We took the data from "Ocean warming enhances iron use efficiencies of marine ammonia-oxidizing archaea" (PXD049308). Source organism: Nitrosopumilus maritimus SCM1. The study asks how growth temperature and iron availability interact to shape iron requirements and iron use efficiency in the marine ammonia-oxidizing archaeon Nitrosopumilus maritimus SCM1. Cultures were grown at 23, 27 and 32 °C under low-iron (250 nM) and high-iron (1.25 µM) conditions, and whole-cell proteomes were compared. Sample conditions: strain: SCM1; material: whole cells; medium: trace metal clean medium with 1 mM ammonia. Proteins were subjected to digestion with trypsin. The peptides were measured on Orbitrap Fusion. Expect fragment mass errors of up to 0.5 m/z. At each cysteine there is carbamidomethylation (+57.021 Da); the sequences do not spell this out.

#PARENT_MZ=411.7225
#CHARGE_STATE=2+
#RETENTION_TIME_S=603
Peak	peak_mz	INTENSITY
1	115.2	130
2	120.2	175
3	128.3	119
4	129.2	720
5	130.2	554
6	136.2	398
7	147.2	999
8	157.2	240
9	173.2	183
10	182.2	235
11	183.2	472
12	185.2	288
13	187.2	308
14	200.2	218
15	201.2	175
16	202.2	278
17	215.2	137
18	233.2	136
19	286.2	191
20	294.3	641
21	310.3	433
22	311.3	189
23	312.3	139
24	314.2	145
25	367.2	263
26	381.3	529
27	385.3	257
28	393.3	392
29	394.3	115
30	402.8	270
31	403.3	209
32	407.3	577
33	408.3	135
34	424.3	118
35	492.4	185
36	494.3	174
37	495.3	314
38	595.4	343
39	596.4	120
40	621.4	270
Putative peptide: SNEVVFK
Est. probability: 99%
Next best: none close
Modified residues: none
Theoretical neutral mass: 821.4283 Da
Error: +2.6 ppm
Organism: Nitrosopumilus maritimus
Observed mass: 821.430 Da
Order taken from the database: S1-N2
Peak labels: Imm-F 120.2, y1-H2O 129.2, y1 147.2, b2-NH3 185.2, b2 202.2, y2 294.3, b3-NH3 314.2, y3 393.3, y3 isotope 394.3, parent-H2O 2+ 402.8, y4 492.4, y5 621.4